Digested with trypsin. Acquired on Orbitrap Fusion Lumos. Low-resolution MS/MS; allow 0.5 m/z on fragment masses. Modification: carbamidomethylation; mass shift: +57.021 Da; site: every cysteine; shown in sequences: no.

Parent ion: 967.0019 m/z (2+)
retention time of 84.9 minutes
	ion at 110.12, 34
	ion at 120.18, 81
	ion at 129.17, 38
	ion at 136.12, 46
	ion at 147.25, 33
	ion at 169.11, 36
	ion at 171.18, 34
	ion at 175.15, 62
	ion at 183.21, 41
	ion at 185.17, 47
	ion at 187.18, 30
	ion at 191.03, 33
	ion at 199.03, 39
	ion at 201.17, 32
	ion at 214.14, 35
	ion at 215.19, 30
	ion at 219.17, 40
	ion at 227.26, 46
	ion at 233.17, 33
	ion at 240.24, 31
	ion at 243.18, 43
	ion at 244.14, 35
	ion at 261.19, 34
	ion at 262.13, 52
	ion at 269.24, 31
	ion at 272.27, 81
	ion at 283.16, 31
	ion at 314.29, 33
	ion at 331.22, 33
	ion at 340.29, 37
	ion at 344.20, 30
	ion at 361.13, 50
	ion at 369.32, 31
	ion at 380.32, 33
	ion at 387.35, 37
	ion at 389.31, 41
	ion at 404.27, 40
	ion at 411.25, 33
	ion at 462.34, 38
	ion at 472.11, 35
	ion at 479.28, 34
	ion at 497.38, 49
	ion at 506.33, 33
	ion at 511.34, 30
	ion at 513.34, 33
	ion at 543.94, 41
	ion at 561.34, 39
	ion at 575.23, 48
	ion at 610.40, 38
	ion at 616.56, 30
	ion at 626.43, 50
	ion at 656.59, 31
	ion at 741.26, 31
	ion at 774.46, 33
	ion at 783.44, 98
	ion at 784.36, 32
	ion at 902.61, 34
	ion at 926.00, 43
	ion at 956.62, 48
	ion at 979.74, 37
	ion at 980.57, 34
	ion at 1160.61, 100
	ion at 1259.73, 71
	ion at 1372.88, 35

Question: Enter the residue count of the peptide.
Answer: Peptide length = 18 residues.

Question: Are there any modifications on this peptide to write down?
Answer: Yes, the peptide has oxidation on M4.

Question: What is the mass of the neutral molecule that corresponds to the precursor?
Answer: That works out to 1931.989 Da: (m/z − 1.00728) × 2.

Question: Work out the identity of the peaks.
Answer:
| m/z | ion |
|---|---|
| 175.15 | y1 +R |
| 272.27 | y2 +P |
| 513.34 | y4 +LQ |
| 626.43 | y5 +L |
| 956.62 | y8 +NTD |
| 1160.61 | y10 +GF |
| 1259.73 | y11 +V |
| 1372.88 | y12 +I |
| 214.14 | b3 +VGG |
| 361.13 | b4 +M[+15.9949] |
| 561.34 | b6 +AE |
| 129.17 | a2 |
| 120.18 | immonium F |

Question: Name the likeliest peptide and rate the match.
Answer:
1. VGGM[+15.9949]AEIVGFNTDLLQPR, 99%